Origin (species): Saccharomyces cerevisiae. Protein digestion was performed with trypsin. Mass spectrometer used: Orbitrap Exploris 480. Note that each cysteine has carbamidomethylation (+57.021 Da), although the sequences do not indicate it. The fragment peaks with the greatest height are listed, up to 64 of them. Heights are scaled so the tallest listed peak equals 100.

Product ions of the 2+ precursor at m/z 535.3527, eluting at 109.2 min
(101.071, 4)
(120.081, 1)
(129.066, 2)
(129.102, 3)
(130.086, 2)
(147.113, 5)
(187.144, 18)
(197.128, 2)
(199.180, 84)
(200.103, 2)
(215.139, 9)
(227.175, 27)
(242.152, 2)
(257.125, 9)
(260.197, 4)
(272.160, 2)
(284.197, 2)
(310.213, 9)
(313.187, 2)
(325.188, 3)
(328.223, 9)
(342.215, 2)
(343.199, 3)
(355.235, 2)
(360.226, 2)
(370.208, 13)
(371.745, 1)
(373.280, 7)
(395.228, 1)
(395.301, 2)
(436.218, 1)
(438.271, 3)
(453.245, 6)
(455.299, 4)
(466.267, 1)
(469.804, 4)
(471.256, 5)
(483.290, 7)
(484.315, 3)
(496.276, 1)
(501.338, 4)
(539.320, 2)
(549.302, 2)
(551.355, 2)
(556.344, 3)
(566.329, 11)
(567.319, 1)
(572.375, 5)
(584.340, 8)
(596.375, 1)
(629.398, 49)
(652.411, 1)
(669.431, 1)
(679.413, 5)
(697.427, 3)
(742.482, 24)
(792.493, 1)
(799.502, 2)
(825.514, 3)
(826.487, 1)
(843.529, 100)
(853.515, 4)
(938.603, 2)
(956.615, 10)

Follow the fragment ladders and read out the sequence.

Neutral precursor mass: 1068.691 Da, from m/z 535.3527 at charge 2+.

With water plus a proton (19.018) as the starting point, the y ladder from the C-terminus reads:
y1 147.113: +128.095 = K
y2 260.197: +113.084 = L/I
y3 373.280: +113.083 = L/I
y4 501.338: +128.058 = Q
y5 572.375: +71.037 = A
y6 629.398: +57.023 = G
y7 742.482: +113.084 = L/I
y8 843.529: +101.047 = T
y9 956.615: +113.086 = L/I
Mass difference, last y ion to MH+: 113.08 = L/I

b ions: N-terminus first, starting mass one proton (1.007):
b2 227.175: +226.168 = a gap consistent with L/I + L/I
b3 328.223: +101.048 = T
b? 697.427: +369.204 = a stretch of undetermined residues
Whole peptide (MH+, less water) minus the last b ion: 354.26 = a stretch of undetermined residues

This spectrum was matched to IITIGAQLLK, which has a computed mass of 1068.691 Da. The mass differences alone cannot distinguish L from I.

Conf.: 0.99
Ions assigned: 101.07 -> imm. Q; 129.07 -> internal-GA; 129.10 -> y1-H2O; 130.09 -> y1-NH3; 147.11 -> y1; 187.14 -> internal-IT-CO; 197.13 -> internal-IT-H2O; 199.18 -> a2; 200.10 -> internal-AQ; 215.14 -> internal-IT; 227.18 -> b2; 242.15 -> internal-QL; 257.13 -> internal-GAQ; 260.20 -> y2; 272.16 -> internal-TIG; 310.21 -> b3-H2O; 313.19 -> internal-AQL; 328.22 -> b3; 343.20 -> internal-TIGA; 355.24 -> internal-QLL; 370.21 -> internal-IGAQ; 371.75 -> y7++; 373.28 -> y3; 469.80 -> y9-H2O++; 484.32 -> y4-NH3; 501.34 -> y4; 551.36 -> b6-H2O; 572.38 -> y5; 629.40 -> y6; 669.43 -> a7; 679.41 -> b7-H2O; 697.43 -> b7; 742.48 -> y7; 792.49 -> b8-H2O; 825.51 -> y8-H2O; 843.53 -> y8; 938.60 -> y9-H2O; 956.62 -> y9